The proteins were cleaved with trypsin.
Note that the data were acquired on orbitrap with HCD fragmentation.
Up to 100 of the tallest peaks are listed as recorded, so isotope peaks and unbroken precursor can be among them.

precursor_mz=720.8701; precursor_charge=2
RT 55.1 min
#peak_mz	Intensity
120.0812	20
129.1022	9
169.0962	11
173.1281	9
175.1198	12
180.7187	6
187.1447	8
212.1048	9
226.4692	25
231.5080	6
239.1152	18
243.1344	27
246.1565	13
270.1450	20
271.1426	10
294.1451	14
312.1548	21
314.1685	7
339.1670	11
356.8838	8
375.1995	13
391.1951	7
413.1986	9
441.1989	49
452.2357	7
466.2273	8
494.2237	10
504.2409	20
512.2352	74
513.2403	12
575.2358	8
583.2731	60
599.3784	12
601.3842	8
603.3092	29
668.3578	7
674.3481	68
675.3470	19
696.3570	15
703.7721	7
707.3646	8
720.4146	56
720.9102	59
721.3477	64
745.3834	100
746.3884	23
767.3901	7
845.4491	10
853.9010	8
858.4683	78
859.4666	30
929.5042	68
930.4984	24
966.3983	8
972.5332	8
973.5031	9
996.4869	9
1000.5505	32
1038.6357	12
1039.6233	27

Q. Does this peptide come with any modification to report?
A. Affirmative: cyclisation to pyroglutamate on the N-terminus.

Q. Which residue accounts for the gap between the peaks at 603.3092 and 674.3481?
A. The two peaks differ by 71.0389; this matches alanine (A), residue mass 71.0371.

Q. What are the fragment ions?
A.
- 175.1198: y1
- 246.1565: y2
- 375.1995: y3
- 504.2409: y4
- 603.3092: y5
- 674.3481: y6
- 745.3834: y7
- 858.4683: y8
- 929.5042: y9
- 1000.5505: y10
- 312.1548: b3
- 441.1989: b4
- 512.2352: b5
- 583.2731: b6
- 696.3570: b7
- 767.3901: b8
- 294.1451: b3-18
- 494.2237: b5-18
- 668.3578: a7
- 243.1344: internal-LE
- 314.1685: internal-LEA
- 513.2403: b5 iso1
- 675.3470: y6 iso1
- 746.3884: y7 iso1
- 859.4666: y8 iso1

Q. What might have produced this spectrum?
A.
1. [-17.0265]-QSLEAALAAVEEAR (prob. 0.99)

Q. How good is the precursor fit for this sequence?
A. That is an error of 0.0 ppm, since the calculated m/z is 720.8701.

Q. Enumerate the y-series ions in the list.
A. y1, y2, y3, y4, y5, y6, y7, y8, y9 and y10.